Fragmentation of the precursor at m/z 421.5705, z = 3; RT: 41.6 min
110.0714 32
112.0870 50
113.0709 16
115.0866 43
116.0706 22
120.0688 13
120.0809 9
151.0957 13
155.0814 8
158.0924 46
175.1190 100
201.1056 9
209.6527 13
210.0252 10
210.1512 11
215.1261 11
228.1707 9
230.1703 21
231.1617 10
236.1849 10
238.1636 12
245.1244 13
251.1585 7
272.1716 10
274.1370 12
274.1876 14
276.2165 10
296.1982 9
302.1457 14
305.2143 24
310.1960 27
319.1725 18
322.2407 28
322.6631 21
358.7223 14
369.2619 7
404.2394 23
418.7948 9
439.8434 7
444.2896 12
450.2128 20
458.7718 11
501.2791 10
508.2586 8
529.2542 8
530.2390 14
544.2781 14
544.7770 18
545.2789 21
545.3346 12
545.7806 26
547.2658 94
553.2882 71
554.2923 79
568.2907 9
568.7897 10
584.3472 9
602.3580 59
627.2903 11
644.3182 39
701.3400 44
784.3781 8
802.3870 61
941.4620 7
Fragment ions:
- y1, 175.12
- y3, 319.17
- y4, 450.21
- y5, 547.27
- y5²⁺, 274.14
- y6, 644.32
- y6²⁺, 322.66
- y7, 701.34
- y8, 802.39
- b1²⁺, 231.16
- b3²⁺, 310.20
- b4²⁺, 358.72
- b7²⁺, 501.28
- y1-NH3, 158.09
- y2-NH3, 245.12
- y3-NH3, 302.15
- y5-H2O, 529.25
- y5-NH3, 530.24
- y6-NH3, 627.29
- y8-H2O, 784.38
- b2-NH3, 545.33
- b3-NH3, 602.36
- int GP, 155.08
- imm(R-NH3), 112.09
- tag ion, 305.21
Likeliest peptide: (tmtpro)-RTGPPMGSR
Reliability: almost certain
Alternatives: none
Modifications: a TMTpro tag on the N-terminus
Molecular formula: C46[13C]7H92N16[15N]2O15S
Share of listed intensity explained: 52%
Cleavages seen: 8 of 8
From protein: Eukaryotic translation initiation factor 4H (EIF4H, Q15056)
Residues: 175-183
Measured neutral mass: 1261.690 Da

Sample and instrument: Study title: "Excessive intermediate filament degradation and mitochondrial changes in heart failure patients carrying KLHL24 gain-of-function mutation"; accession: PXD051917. The sample was sourced from Homo sapiens. Proteolysis was carried out with trypsin. Precursors were fragmented using HCD; instrument: Orbitrap Exploris 480.